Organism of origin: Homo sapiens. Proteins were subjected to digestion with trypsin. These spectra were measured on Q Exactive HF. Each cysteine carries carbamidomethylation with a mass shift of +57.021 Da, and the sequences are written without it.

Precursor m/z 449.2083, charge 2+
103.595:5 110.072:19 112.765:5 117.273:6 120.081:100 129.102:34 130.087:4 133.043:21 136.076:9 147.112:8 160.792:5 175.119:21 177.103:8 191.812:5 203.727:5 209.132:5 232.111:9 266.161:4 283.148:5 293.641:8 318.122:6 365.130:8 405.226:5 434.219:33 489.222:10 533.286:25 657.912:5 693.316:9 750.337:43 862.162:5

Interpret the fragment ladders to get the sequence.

The uncharged mass of the precursor at m/z 449.2083 (2+) is 896.402 Da.

Series: y; read from: C-terminus; start: water plus a proton (19.018):
y1 175.119: +156.101 = R
y3 434.219: +259.100 = possibly C(+57.02) + V, or M + Q
y4 533.286: +99.067 = V
y5 693.316: +160.030 = C(+57.02)
y6 750.337: +57.021 = G
Difference between MH+ and the last y ion: 147.07 = F

That gives FGCV(259.100 Da)R; these steps do not settle the rest.

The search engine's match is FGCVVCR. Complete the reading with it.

- VC(+57.02): calculated 259.099, observed 259.100
The whole peptide comes to 896.400 Da, against 896.402 measured.

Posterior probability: 99%
Fragment annotation:
| m/z | ion |
|---|---|
| 120.081 | imm(F) |
| 133.043 | imm(C(cam)) |
| 175.119 | y1 |
| 177.103 | a2 |
| 318.122 | y2-17 |
| 365.130 | b3 |
| 434.219 | y3 |
| 533.286 | y4 |
| 693.316 | y5 |
| 750.337 | y6 |